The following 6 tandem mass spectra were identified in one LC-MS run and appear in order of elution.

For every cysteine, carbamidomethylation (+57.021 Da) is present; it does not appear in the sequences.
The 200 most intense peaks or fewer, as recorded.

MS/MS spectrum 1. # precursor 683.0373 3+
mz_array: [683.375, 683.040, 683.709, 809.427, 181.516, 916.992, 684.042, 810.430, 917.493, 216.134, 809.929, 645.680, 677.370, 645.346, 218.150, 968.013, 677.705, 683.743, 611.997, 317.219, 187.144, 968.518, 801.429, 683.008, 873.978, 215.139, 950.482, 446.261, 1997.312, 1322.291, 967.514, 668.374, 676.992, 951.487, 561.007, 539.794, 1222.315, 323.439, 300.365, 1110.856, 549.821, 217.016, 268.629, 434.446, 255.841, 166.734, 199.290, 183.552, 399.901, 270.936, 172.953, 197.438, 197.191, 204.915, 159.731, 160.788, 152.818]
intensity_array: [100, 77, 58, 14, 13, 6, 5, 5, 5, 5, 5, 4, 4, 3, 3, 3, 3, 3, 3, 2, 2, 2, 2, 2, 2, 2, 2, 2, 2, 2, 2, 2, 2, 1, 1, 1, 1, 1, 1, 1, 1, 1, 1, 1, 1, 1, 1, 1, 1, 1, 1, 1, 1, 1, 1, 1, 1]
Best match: ITSKPEKGQKFEDLEVAK - 90%
Annotation:
* 218.150 = y2
* 317.219 = y3
* 446.261 = y4
* 950.482 = y8
* 539.794 = y9 2+
* 809.427 = y14 2+
* 916.992 = y16 2+
* 967.514 = y17 2+
* 645.346 = y17 3+
* 215.139 = b2
* 801.429 = b14 2+
* 187.144 = a2
* 677.370 = prec-NH3 3+
* 683.040 = prec 3+
* 216.134 = int SK
* 668.374 = int PEKGQK
* 645.680 = y17 3+ isotope
* 677.705 = prec-NH3 3+ isotope
* 683.375 = prec 3+ isotope
* 683.709 = prec 3+ 2nd isotope
* 684.042 = prec 3+ 3rd isotope
* 809.929 = y14 2+ isotope
* 810.430 = y14 2+ 2nd isotope
* 917.493 = y16 2+ isotope
* 951.487 = y8 isotope
* 968.013 = y17 2+ isotope
* 968.518 = y17 2+ 2nd isotope

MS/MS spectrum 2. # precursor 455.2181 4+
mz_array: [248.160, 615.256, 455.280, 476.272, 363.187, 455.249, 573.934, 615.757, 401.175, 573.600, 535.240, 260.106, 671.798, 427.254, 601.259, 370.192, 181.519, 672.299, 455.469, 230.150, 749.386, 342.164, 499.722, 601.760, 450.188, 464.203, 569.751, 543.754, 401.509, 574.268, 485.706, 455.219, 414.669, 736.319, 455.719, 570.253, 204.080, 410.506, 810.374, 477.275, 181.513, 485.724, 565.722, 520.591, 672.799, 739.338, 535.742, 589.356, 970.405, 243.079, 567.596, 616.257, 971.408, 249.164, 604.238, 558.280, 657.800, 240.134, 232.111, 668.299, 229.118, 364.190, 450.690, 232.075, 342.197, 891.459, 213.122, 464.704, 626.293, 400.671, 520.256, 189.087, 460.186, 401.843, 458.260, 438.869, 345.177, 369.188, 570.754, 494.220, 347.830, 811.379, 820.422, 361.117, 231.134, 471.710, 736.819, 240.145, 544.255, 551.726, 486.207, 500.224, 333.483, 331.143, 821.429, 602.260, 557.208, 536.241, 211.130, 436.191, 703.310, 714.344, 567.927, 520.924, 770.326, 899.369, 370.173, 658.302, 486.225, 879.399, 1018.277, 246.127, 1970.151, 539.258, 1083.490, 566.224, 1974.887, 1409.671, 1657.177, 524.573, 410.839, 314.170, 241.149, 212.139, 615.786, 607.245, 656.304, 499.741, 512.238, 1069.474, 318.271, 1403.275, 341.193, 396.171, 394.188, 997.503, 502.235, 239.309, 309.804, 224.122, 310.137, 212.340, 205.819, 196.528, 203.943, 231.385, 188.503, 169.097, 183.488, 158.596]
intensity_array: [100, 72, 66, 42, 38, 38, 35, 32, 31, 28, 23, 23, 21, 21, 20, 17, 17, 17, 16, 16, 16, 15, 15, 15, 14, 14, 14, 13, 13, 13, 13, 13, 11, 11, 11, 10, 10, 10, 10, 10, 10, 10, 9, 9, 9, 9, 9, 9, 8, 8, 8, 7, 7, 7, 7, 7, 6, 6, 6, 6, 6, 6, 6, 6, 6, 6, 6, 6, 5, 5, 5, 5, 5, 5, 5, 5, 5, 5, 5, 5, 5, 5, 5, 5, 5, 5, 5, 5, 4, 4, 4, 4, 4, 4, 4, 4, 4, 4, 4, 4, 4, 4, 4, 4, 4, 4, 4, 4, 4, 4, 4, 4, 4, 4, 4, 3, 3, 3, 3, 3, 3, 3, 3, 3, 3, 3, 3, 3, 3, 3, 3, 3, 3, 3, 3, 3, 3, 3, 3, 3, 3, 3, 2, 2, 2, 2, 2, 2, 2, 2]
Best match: VCAEKDSHAACLLDTK - 99%
Annotation:
* 248.160 = y2
* 363.187 = y3
* 476.272 = y4
* 589.356 = y5
* 749.386 = y6
* 820.422 = y7
* 891.459 = y8
* 558.280 = y10 2+
* 520.256 = y14 3+
* 573.600 = y15 3+
* 260.106 = b2
* 331.143 = b3
* 460.186 = b4
* 703.310 = b6
* 464.203 = b8 2+
* 309.804 = b8 3+
* 499.722 = b9 2+
* 333.483 = b9 3+
* 1069.474 = b10
* 535.240 = b10 2+
* 615.256 = b11 2+
* 410.506 = b11 3+
* 671.798 = b12 2+
* 230.150 = y2-H2O
* 231.134 = y2-NH3
* 345.177 = y3-H2O
* 458.260 = y4-H2O
* 232.111 = a2
* 455.219 = prec 4+
* 204.080 = int CA-CO
* 229.118 = int LD
* 232.075 = int CA
* 361.117 = int CAE
* 502.235 = int CLLD
* 249.164 = y2 isotope
* 310.137 = b8 3+ isotope
* 364.190 = y3 isotope
* 410.839 = b11 3+ isotope
* 455.469 = prec 4+ isotope
* 455.719 = prec 4+ 2nd isotope
* 464.704 = b8 2+ isotope
* 477.275 = y4 isotope
* 500.224 = b9 2+ isotope
* 520.591 = y14 3+ isotope
* 520.924 = y14 3+ 2nd isotope
* 535.742 = b10 2+ isotope
* 536.241 = b10 2+ 2nd isotope
* 573.934 = y15 3+ isotope
* 574.268 = y15 3+ 2nd isotope
* 615.757 = b11 2+ isotope
* 616.257 = b11 2+ 2nd isotope
* 672.299 = b12 2+ isotope
* 672.799 = b12 2+ 2nd isotope
* 821.429 = y7 isotope

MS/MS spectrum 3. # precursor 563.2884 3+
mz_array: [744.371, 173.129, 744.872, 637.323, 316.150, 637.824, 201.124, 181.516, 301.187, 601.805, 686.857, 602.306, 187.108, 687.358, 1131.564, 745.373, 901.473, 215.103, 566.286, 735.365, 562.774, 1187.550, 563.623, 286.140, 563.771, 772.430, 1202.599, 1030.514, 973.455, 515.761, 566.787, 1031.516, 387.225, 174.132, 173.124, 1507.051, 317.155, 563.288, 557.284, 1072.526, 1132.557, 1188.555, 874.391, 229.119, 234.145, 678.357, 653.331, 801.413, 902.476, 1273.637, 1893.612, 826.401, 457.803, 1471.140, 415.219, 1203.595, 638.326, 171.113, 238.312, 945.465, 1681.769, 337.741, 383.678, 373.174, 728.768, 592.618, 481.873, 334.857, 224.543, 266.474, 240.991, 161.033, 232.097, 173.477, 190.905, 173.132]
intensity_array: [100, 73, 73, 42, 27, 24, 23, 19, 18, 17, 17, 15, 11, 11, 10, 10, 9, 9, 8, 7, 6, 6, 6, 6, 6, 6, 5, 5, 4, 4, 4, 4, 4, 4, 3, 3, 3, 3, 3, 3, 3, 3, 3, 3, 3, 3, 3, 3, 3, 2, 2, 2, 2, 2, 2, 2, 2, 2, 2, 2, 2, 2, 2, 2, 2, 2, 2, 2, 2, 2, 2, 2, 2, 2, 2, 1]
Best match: SLDVAATEESERVPGK - 99%
Annotation:
* 301.187 = y3
* 772.430 = y7
* 901.473 = y8
* 1030.514 = y9
* 515.761 = y9 2+
* 1131.564 = y10
* 566.286 = y10 2+
* 1202.599 = y11
* 601.805 = y11 2+
* 1273.637 = y12
* 637.323 = y12 2+
* 686.857 = y13 2+
* 744.371 = y14 2+
* 201.124 = b2
* 316.150 = b3
* 415.219 = b4
* 187.108 = y2-NH3
* 735.365 = y14-H2O 2+
* 173.129 = a2
* 387.225 = a4
* 563.288 = prec 3+
* 171.113 = int VA
* 215.103 = int DV
* 229.119 = int LD
* 286.140 = int DVA
* 373.174 = int AATE
* 174.132 = a2 isotope
* 317.155 = b3 isotope
* 563.623 = prec 3+ isotope
* 566.787 = y10 2+ isotope
* 602.306 = y11 2+ isotope
* 637.824 = y12 2+ isotope
* 638.326 = y12 2+ 2nd isotope
* 687.358 = y13 2+ isotope
* 744.872 = y14 2+ isotope
* 745.373 = y14 2+ 2nd isotope
* 902.476 = y8 isotope
* 1031.516 = y9 isotope
* 1203.595 = y11 isotope

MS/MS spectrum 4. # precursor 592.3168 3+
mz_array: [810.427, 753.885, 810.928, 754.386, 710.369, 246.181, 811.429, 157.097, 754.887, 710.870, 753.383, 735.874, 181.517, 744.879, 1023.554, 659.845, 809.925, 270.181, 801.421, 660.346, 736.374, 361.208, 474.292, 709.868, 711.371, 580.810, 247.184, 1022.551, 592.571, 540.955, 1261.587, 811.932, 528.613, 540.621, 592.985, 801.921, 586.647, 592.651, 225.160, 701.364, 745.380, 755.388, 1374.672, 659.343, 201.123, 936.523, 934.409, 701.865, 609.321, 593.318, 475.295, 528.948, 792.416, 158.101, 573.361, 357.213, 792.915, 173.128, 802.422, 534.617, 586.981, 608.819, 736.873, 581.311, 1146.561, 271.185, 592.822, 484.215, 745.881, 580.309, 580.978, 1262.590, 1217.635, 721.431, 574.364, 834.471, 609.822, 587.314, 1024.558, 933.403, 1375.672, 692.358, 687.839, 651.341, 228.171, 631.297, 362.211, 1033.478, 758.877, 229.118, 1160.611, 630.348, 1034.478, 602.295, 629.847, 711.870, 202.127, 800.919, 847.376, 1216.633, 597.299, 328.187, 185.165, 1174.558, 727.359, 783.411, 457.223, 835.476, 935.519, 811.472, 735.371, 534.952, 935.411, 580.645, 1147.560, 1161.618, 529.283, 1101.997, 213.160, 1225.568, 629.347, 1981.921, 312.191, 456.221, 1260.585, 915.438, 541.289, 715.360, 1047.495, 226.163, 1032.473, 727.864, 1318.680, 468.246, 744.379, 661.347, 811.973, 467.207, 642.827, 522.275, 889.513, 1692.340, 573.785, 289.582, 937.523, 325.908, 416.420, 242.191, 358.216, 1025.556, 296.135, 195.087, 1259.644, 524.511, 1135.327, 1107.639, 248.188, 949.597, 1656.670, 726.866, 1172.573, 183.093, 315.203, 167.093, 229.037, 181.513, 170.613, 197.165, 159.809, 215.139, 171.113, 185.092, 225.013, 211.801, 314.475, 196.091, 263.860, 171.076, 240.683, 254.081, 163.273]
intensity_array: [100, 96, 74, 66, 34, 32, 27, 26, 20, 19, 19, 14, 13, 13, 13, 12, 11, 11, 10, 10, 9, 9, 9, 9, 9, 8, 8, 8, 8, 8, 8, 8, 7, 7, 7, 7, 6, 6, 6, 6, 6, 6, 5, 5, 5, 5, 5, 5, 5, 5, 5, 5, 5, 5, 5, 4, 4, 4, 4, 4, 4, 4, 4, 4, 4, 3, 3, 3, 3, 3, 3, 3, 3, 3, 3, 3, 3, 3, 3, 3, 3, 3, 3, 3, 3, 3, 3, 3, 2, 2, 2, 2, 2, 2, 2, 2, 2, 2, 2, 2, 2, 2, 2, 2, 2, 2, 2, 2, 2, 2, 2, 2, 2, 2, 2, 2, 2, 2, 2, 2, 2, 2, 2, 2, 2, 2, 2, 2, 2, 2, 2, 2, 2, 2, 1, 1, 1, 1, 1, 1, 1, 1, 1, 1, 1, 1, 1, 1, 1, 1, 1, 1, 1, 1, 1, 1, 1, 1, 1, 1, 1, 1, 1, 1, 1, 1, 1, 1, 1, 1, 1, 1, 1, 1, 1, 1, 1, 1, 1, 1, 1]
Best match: GVLSTTGHSTNFVLDVK - 99%
Annotation:
* 246.181 = y2
* 361.208 = y3
* 474.292 = y4
* 573.361 = y5
* 834.471 = y7
* 935.519 = y8
* 1022.551 = y9
* 580.309 = y10 2+
* 1216.633 = y11
* 608.819 = y11 2+
* 659.343 = y12 2+
* 709.868 = y13 2+
* 809.925 = y15 2+
* 157.097 = b2
* 270.181 = b3
* 357.213 = b4
* 753.383 = b8
* 228.171 = y2-H2O
* 744.379 = y14-H2O 2+
* 800.919 = y15-H2O 2+
* 735.371 = b8-H2O
* 296.135 = int TGH
* 328.187 = int VLD
* 158.101 = b2 isotope
* 247.184 = y2 isotope
* 248.188 = y2 2nd isotope
* 271.185 = b3 isotope
* 358.216 = b4 isotope
* 362.211 = y3 isotope
* 475.295 = y4 isotope
* 574.364 = y5 isotope
* 609.321 = y11 2+ isotope
* 609.822 = y11 2+ 2nd isotope
* 835.476 = y7 isotope

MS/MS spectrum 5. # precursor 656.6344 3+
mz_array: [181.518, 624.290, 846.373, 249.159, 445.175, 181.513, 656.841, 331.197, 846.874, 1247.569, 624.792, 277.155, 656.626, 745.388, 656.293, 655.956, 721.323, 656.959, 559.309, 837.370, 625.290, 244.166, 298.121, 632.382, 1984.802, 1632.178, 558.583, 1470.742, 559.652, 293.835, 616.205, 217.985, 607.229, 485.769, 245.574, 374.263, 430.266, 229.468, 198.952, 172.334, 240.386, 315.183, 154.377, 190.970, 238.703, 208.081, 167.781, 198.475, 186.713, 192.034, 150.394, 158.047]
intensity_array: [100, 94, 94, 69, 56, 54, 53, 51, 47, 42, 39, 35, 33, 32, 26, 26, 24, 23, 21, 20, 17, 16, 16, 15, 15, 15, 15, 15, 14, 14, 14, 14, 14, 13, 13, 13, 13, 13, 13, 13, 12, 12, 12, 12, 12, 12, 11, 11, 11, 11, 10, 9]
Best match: YLPSMEPGGGSM(ox)WEVSPK - 90%
Annotation:
* 244.166 = y2
* 331.197 = y3
* 430.266 = y4
* 559.309 = y5
* 745.388 = y6
* 1247.569 = y12
* 624.290 = y12 2+
* 846.373 = y16 2+
* 277.155 = b2
* 721.323 = b6
* 837.370 = y16-H2O 2+
* 249.159 = a2
* 445.175 = int PSME
* 624.792 = y12 2+ isotope
* 625.290 = y12 2+ 2nd isotope
* 846.874 = y16 2+ isotope

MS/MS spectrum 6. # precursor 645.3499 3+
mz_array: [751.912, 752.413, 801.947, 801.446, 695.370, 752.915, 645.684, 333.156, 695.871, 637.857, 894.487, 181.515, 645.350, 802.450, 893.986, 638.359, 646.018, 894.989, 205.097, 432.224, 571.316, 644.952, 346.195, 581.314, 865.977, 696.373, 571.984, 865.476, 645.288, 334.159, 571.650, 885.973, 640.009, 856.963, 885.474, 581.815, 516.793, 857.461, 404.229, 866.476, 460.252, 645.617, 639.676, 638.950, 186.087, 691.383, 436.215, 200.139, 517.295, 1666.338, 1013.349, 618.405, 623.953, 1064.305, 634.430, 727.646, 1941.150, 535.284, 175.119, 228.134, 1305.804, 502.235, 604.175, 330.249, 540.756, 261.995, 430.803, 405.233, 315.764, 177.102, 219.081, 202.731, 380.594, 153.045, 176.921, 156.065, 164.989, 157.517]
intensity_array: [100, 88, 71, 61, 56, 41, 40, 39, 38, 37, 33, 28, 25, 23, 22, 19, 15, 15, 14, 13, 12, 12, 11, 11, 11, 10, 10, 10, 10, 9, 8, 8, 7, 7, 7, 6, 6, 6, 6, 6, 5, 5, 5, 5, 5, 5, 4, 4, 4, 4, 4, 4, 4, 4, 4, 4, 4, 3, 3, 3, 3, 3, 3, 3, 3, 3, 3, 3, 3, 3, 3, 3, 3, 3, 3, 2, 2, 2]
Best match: FGQVIDLELLDRVSSSR - 99%
Annotation:
* 175.119 = y1
* 436.215 = y4
* 535.284 = y5
* 691.383 = y6
* 346.195 = y6 2+
* 460.252 = y8 2+
* 516.793 = y9 2+
* 581.314 = y10 2+
* 637.857 = y11 2+
* 695.370 = y12 2+
* 751.912 = y13 2+
* 801.446 = y14 2+
* 865.476 = y15 2+
* 893.986 = y16 2+
* 205.097 = b2
* 333.156 = b3
* 432.224 = b4
* 856.963 = y15-NH3 2+
* 885.474 = y16-NH3 2+
* 177.102 = a2
* 404.229 = a4
* 639.676 = prec-NH3 3+
* 645.350 = prec 3+
* 186.087 = int GQ
* 200.139 = int QV-CO
* 228.134 = int QV
* 334.159 = b3 isotope
* 405.233 = a4 isotope
* 517.295 = y9 2+ isotope
* 581.815 = y10 2+ isotope
* 638.359 = y11 2+ isotope
* 640.009 = prec-NH3 3+ isotope
* 645.684 = prec 3+ isotope
* 646.018 = prec 3+ 2nd isotope
* 695.871 = y12 2+ isotope
* 696.373 = y12 2+ 2nd isotope
* 752.413 = y13 2+ isotope
* 752.915 = y13 2+ 2nd isotope
* 801.947 = y14 2+ isotope
* 802.450 = y14 2+ 2nd isotope
* 857.461 = y15-NH3 2+ isotope
* 865.977 = y15 2+ isotope
* 866.476 = y15 2+ 2nd isotope
* 885.973 = y16-NH3 2+ isotope
* 894.487 = y16 2+ isotope
* 894.989 = y16 2+ 2nd isotope

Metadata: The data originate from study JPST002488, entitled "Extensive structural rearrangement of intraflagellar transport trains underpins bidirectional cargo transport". Material from Chlamydomonas reinhardtii was analysed. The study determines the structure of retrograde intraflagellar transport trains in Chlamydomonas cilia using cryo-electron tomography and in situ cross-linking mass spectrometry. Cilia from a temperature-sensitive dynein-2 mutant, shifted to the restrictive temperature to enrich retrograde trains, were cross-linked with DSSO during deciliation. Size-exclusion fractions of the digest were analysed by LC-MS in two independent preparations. Conditions of this sample: strain: CC-4422 (dhc1b-3, mt+); genotype: dhc1b-3 temperature-sensitive dynein-2 heavy chain mutant; material: cilia; treatment: 34 °C for 10 hours, in situ DSSO cross-linking; medium: Tris-acetate-phosphate (TAP); extract: DSSO cross-linked peptides, size exclusion chromatography fraction; fraction: SEC C4. The enzyme used for digestion was trypsin. Which instrument? Orbitrap Eclipse.